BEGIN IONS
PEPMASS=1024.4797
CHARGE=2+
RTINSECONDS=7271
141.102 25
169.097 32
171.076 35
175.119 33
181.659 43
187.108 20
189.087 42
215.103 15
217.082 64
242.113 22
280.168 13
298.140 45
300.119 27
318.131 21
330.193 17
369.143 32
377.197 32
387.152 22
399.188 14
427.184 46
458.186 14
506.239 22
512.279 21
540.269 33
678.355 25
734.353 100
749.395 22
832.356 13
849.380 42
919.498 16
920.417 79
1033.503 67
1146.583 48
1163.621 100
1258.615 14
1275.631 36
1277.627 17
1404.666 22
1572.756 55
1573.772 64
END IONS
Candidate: SETSAPAEELLADVEEAMR
Certainty: 0.99
Mods: none; Formula: C84H138N22O35S; Theoretical neutral mass: 2046.9416 Da; Precursor mass error: +1.6 ppm; Intensity explained: 73%; Neutral mass: 2046.945 Da
Ion assignments: {"y1": 175.12, "y3": 377.20, "y4": 506.24, "y6": 734.35, "y7": 849.38, "y8": 920.42, "y9": 1033.50, "y10": 1146.58, "y11": 1275.63, "y12": 1404.67, "y14": 1572.76, "b2": 217.08, "b3": 318.13, "y7-NH3": 832.36, "y11-NH3": 1258.62, "b3-H2O": 300.12, "b4-H2O": 387.15, "b5-H2O": 458.19, "a2": 189.09, "internal-AP-CO": 141.10, "internal-AP": 169.10, "internal-DV-CO": 187.11, "internal-DV": 215.10, "internal-PAE": 298.14, "internal-PAEE": 427.18, "internal-PAEEL": 540.27, "y14 13C": 1573.77}

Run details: The biological material was derived from Mycobacterium tuberculosis H37Rv. Digest: trypsin. The instrument in this experiment was Orbitrap Eclipse.